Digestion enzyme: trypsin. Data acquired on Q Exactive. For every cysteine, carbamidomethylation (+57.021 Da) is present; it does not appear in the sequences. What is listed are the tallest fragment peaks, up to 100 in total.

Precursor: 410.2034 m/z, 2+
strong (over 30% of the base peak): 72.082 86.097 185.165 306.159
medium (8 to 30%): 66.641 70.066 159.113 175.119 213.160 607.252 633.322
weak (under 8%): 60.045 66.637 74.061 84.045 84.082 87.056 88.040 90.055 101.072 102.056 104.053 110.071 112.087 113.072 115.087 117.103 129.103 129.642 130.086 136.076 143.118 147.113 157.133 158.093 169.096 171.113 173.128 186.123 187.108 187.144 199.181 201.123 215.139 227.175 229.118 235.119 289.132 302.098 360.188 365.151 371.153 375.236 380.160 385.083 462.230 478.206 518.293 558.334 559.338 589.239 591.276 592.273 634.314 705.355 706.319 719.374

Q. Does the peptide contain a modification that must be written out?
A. None.

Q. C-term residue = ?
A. Arginine, i.e. R.

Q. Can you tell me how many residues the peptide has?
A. The peptide is 7 residues long.

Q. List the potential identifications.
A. LVEGDMR, probability 0.99

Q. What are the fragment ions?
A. y1 175.119, y2 306.159, y4 478.206, y5 607.252, y6 706.319, b2 213.160, y1-17 158.093, y2-17 289.132, y5-18 589.239, a2 185.165, internal VE-28 201.123, internal VE 229.118, internal EGD 302.098, V immonium 72.082, E-18 immonium 84.045, L/I immonium 86.097, D immonium 88.040, E immonium 102.056, M immonium 104.053, R-17 immonium 112.087

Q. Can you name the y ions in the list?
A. y1, y2, y4, y5 and y6.

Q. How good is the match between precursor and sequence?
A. Error in ppm: -4.1 (calculated m/z 410.2051).

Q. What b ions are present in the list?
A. b2.

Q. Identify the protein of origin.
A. Methyltransferase type 11 domain-containing protein (MXAN_4369, Q1D481), residues 112 to 118.